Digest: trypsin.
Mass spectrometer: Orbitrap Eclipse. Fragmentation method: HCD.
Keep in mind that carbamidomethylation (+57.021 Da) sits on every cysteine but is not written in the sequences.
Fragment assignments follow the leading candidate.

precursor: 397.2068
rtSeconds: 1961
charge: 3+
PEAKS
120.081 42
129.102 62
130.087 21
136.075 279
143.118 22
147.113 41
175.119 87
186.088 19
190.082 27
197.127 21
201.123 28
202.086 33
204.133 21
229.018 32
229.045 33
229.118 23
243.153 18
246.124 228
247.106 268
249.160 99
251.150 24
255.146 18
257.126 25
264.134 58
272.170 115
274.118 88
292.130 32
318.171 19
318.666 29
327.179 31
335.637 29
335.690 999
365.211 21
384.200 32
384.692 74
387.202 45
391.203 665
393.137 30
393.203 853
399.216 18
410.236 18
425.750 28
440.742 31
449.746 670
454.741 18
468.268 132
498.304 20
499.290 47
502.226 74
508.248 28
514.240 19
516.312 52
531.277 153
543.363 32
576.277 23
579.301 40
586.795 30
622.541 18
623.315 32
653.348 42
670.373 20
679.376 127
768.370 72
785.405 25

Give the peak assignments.
- 136.075: Imm-Y
- 175.119: y1
- 186.088: internal-GQ
- 201.123: internal-ID-CO
- 229.118: internal-ID
- 243.153: y4++
- 255.146: y2-NH3
- 264.134: a2
- 272.170: y2
- 274.118: b2-H2O
- 292.130: b2
- 327.179: y6-NH3++
- 335.690: y6++
- 384.200: y7-H2O++
- 384.692: y7-NH3++
- 387.202: b3-H2O
- 391.203: precursor-H2O+++
- 393.203: y7++
- 440.742: y8-H2O++
- 449.746: y8++
- 468.268: y4-NH3
- 502.226: b4-H2O
- 508.248: b9++
- 531.277: y9++
- 653.348: y6-NH3
- 670.373: y6
- 768.370: y7-NH3
- 785.405: y7

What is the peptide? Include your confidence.
QYIDGQGRPR, 0.99

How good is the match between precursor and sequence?
The theoretical value, m/z 397.2073, yields a relative error of -1.2 ppm.

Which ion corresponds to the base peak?
At m/z 335.690 the ion is y6++, which denotes the last 6 residues (GQGRPR), charge 2+.